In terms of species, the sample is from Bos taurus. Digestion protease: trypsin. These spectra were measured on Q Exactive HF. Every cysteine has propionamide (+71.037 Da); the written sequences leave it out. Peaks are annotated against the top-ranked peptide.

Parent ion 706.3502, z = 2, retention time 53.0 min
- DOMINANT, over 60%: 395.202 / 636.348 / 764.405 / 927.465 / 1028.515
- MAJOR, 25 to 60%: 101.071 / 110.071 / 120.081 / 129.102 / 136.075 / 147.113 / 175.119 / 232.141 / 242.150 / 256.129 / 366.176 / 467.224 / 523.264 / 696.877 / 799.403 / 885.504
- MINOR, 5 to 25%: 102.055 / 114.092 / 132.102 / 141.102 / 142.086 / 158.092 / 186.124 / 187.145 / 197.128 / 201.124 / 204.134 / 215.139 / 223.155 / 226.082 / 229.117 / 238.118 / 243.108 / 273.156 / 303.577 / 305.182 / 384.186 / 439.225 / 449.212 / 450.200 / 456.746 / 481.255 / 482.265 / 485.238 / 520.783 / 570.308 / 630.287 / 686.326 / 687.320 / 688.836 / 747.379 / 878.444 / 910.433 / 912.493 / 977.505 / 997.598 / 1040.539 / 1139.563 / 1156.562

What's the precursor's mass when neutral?
(m/z − 1.00728) × 2 = 1410.686 Da.

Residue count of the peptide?
It contains 11 residues.

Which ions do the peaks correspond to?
{"175.119": "y1 +R", "232.141": "y2 +G", "395.202": "y3 +Y", "523.264": "y4 +Q", "636.348": "y5 +L", "764.405": "y6 +Q", "927.465": "y7 +Y", "1028.515": "y8 +T", "1156.562": "y9 +Q", "142.086": "b1 +[Formyl]-I", "256.129": "b2 +N", "384.186": "b3 +Q", "485.238": "b4 +T", "158.092": "y1-NH3", "747.379": "y6-NH3", "910.433": "y7-NH3", "1139.563": "y9-NH3", "238.118": "b2-H2O", "366.176": "b3-H2O", "467.224": "b4-H2O", "630.287": "b5-H2O", "114.092": "a1", "242.150": "int. QL", "243.108": "int. NQ", "101.071": "immonium Q", "136.075": "immonium Y"}

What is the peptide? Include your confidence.
#1 [Formyl]-INQTYQLQYGR [90%]

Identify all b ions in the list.
b1, b2, b3 and b4.